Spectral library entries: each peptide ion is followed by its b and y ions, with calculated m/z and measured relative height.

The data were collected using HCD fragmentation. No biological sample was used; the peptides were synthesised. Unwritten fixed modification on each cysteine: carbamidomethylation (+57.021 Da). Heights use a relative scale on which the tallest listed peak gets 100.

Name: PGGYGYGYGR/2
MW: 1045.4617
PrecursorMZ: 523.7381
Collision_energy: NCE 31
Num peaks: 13
155.081 56 b2
175.119 99 y1
212.103 46 b3
232.140 6 y2
308.148 9 y5++
432.188 1 b5
452.225 29 y4
595.251 5 b6
615.289 10 y5
672.310 77 y6
835.373 15 y7
892.395 38 y8
949.416 100 y9

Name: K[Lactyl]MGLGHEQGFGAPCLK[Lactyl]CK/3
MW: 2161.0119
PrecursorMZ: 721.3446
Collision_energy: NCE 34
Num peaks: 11
147.113 100 y1
332.164 40 b2
389.185 92 b3
477.229 18 b8++
505.740 37 b9++
607.785 18 b11++
696.350 33 b6
953.451 15 b8
1010.472 36 b9
1214.562 25 b11
1285.599 47 b12

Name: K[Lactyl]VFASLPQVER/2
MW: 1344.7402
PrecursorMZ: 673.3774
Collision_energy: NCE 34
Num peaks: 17
175.119 11 y1
300.192 20 b2
303.168 1 b5++
304.162 3 y2
314.674 1 y5++
403.230 1 y3
447.260 11 b3
518.297 2 b4
531.289 1 y4
605.329 1 b5
628.341 32 y5
718.413 1 b6
741.425 7 y6
828.457 25 y7
899.495 28 y8
1046.563 100 y9
1145.631 9 y10

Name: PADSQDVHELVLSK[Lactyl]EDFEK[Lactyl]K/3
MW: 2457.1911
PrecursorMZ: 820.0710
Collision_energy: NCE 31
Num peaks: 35
147.113 64 y1
169.097 39 b2
284.124 41 b3
347.229 35 y2
425.688 34 b8++
490.209 100 b9++
534.266 5 y7++
546.751 95 b10++
596.286 42 b11++
614.242 16 b6
623.340 18 y4
634.324 3 y9++
652.828 5 b12++
683.859 1 y10++
696.344 21 b13++
713.310 12 b7
738.367 17 y5
850.369 8 b8
867.409 35 y6
873.451 1 y13++
918.437 2 b16++
922.986 12 y14++
979.412 8 b9
1067.526 39 y7
1092.496 14 b10
1145.558 7 y18++
1154.558 90 y8
1181.076 13 y19++
1191.564 23 b11
1267.642 34 y9
1304.648 1 b12
1366.710 7 y10
1391.680 8 b13
1479.794 23 y11
1591.796 2 b14

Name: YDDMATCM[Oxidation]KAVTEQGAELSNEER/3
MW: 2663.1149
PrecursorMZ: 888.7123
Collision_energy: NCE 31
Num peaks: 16
175.119 9 y1
274.127 6 y4++
279.098 17 b2
304.162 20 y2
394.124 100 b3
433.204 4 y3
525.165 9 b4
547.247 8 y4
596.202 6 b5
634.279 18 y5
731.344 1 y13++
747.363 12 y6
876.406 17 y7
1034.967 1 y18++
1251.033 1 y22++
1788.724 1 b16